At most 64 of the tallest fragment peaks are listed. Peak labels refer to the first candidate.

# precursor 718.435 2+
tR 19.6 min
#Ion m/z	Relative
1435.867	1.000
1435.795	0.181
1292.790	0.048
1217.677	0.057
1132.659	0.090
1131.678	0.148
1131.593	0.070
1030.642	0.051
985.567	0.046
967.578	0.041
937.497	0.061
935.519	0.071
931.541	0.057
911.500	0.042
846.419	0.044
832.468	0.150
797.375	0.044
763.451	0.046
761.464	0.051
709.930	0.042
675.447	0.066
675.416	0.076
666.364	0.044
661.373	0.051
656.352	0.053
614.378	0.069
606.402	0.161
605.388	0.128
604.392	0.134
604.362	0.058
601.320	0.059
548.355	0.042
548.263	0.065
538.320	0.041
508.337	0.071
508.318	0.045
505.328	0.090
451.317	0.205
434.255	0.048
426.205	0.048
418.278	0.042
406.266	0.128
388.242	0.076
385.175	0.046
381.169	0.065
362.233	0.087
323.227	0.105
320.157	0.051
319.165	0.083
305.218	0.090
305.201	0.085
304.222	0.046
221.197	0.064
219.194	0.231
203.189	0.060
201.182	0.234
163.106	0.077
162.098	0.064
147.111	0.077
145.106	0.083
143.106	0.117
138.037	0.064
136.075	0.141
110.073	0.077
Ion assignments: y(1) (451.32) | y(2) (614.38) | y(3) (761.46) | y(5) (931.54) | y(6) (1030.64) | b(1) (406.27) | b(2) (505.33) | b(3) (604.39) | b(4) (675.45) | b(6) (985.57) | precursor-NH3^2 (709.93) | Y immonium (136.08)
Likeliest peptide: [+304.2054]-TVVAFYK[+304.2054] - near certain, 99%
PTMs: an iTRAQ 8-plex tag on the N-terminus and an iTRAQ 8-plex tag on K7
Chemical formula: C55[13C]14H110N14[15N]2O16
Share of listed intensity explained: 18%
Backbone bonds with an ion: 6 of 6

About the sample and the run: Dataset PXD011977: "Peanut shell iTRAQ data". Origin (species): Arachis hypogaea. Sample details: run type: fraction series; material: shell; extract: high-pH reversed-phase peptide fraction; itraq channels: mixed treatment conditions. The sample was digested using trypsin. The instrument used was TripleTOF 5600.